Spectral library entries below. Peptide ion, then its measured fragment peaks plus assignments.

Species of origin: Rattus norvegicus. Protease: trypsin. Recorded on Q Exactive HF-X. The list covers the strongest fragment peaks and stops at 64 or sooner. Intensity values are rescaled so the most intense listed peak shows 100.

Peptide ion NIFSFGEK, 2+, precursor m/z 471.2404
200.140, 100 a2
201.140, 6
205.100, 4
207.110, 9
221.130, 3
227.170, 3
228.130, 12 b2
233.160, 2
235.110, 9
240.130, 4
244.160, 2
258.140, 7 y2-H2O
271.140, 7
276.150, 6 y2
286.170, 2
292.130, 5 internal SFG
302.170, 2
313.150, 3
315.170, 5 y3-H2O
326.240, 2
331.200, 17
333.180, 27 y3
334.140, 5 internal FGE
341.150, 4
364.170, 5
393.170, 2
419.210, 4
421.170, 4 internal SFGE
436.330, 18
439.200, 3 internal FSFG
444.280, 4
454.210, 4
454.280, 4
454.350, 43
480.250, 26 y4
540.250, 2
550.230, 3
567.280, 35 y5
568.270, 7
577.260, 2
656.430, 5
696.330, 5 y6-H2O
714.340, 66 y6
757.580, 2
837.410, 6
Posterior probability: 99%

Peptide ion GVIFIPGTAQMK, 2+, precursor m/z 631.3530
200.100, 2
200.140, 2
201.120, 3
215.140, 2
225.160, 9
228.130, 2
233.160, 19
238.120, 3 internal PGT-H2O
256.130, 5 internal PGT
259.140, 2
261.160, 19 internal IF
262.160, 2
270.180, 50 b3
271.180, 5
278.150, 2 y2
283.140, 3
304.170, 3
309.150, 3
315.210, 2
318.180, 7
327.170, 5
338.240, 3
344.200, 4
349.150, 3
366.690, 8 y7++
372.230, 5
383.220, 2
388.200, 4 y3-H2O
389.190, 6 y3-NH3
389.250, 14
390.260, 2
406.210, 6 y3
417.250, 18 b4
420.190, 3
431.270, 2
437.210, 3
438.200, 3
455.220, 14 internal PGTAQ
456.230, 2
461.760, 2
477.250, 6 y4
502.340, 2
505.290, 2
510.270, 5
546.260, 2
568.250, 2
578.290, 4 y5
586.270, 8
587.260, 2
604.280, 4
613.310, 2
635.320, 7 y6
659.340, 2
714.360, 6 y7-H2O
726.390, 3
732.370, 100 y7
734.360, 4
845.450, 10 y8
862.500, 2
922.510, 5
992.520, 7 y9
993.540, 3
1037.540, 2
1048.610, 2
Posterior probability: 99%

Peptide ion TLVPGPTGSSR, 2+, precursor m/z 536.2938
213.560, 4
215.140, 66 b2
216.140, 5
221.090, 1
223.060, 3
225.040, 2
239.090, 4
269.190, 2
281.050, 5
293.650, 1 y6-H2O++
299.060, 50
302.660, 16 y6++
314.210, 3 b3
322.160, 3 y7-H2O++
331.170, 2 y7++
335.170, 1
344.980, 8
359.030, 8
370.690, 3 y8-H2O++
379.690, 42 y8++
406.200, 6 y4
407.210, 1
415.040, 15
429.230, 3 y9++
503.110, 2
507.250, 6 y5
517.240, 1
530.320, 1
587.280, 1 y6-NH3
602.280, 1
604.300, 13 y6
643.320, 1 y7-H2O
644.300, 1 y7-NH3
644.800, 2
645.300, 2
661.330, 27 y7
698.340, 2
704.350, 1
715.400, 1
718.330, 1
740.370, 3 y8-H2O
741.360, 4 y8-NH3
758.380, 100 y8
857.450, 6 y9
858.440, 1
Posterior probability: 99%

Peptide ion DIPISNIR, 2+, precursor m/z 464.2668
201.120, 73 a2
202.080, 3 internal SN
202.130, 5
211.140, 12
223.060, 2
229.120, 5 b2
271.180, 3 y2-NH3
288.200, 4 y2
298.180, 1 a3
315.170, 3
322.190, 1
341.210, 3 y6-H2O++
341.700, 2 y6-NH3++
350.210, 39 y6++
359.030, 2
360.030, 2
361.020, 9
385.220, 2 y3-NH3
398.840, 1
402.250, 4 y3
403.230, 2
412.220, 4 internal PISN
431.090, 3
455.230, 2
472.250, 3 y4-NH3
489.280, 100 y4
497.310, 2
525.300, 2 internal PISNI
584.360, 2 y5-H2O
584.610, 1
585.340, 2 y5-NH3
602.360, 51 y5
654.400, 1
681.410, 3 y6-H2O
682.390, 2 y6-NH3
699.410, 75 y6
Posterior probability: 99%